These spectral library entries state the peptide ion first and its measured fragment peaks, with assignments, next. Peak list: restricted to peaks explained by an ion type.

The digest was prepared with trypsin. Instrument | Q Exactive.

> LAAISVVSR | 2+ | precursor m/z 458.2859
157.1338	71	a2+
175.1194	20	y1+
185.1287	86	b2+
228.1707	6	a3+
245.1259	8	y2-NH3+
254.1504	4	internal AIS-H2O
256.1658	37	b3+
272.1599	4	internal AIS
344.1931	3	y3-NH3+
361.2191	10	y3+
460.2871	13	y4+
529.3040	8	y5-H2O+
530.2977	4	y5-NH3+
547.3198	100	y5+
660.4037	43	y6+
731.4407	82	y7+
802.4808	53	y8+
Probability: 99%

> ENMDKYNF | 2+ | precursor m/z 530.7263
120.0815	100	immonium F
136.0761	31	immonium Y
166.0867	16	y1+
216.0987	4	a2+
226.0835	14	b2-H2O+
244.0936	6	b2+
244.1299	12	internal DK
263.1046	3	y2-NH3+
278.1150	5	internal YN
280.1305	3	y2+
407.1942	6	internal DKY
538.2340	6	internal MDKY
554.2617	3	y4-NH3+
571.2899	2	y4+
669.2915	3	y5-NH3+
686.3174	3	y5+
763.3094	5	b6-H2O+
878.3406	2	b7-NH3+
Probability: 99%

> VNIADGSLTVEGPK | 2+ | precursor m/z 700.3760
129.1028	14	y1-H2O+
130.0865	6	y1-NH3+
147.1136	19	y1+
197.0930	16	b2-NH3+
214.1194	100	b2+
226.1553	3	y2-H2O+
244.1662	7	y2+
299.1736	2	internal NIA
301.1880	22	y3+
327.2038	10	b3+
412.2199	4	y4-H2O+
430.2310	19	y4+
529.2993	7	y5+
630.3436	9	y6+
887.4852	14	y9+
984.5025	3	y10-H2O+
1002.5073	36	y10+
1073.5461	36	y11+
Probability: 99%

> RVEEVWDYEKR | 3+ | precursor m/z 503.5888
102.0553	18	immonium E
136.0760	24	immonium Y
159.0915	100	immonium W
175.1191	36	y1+
240.1339	6	internal EK-H2O
258.1432	4	internal EK
286.1876	6	y2-NH3+
298.1639	4	y4++
303.2148	22	y2+
357.2241	4	a3+
385.2198	23	b3+
432.2573	13	y3+
486.2664	24	a4+
514.2627	92	b4+
585.3357	29	a5+
595.3199	39	y4+
613.3307	42	b5+
710.3459	52	y5+
896.4203	21	y6+
914.4344	9	b7+
Probability: 99%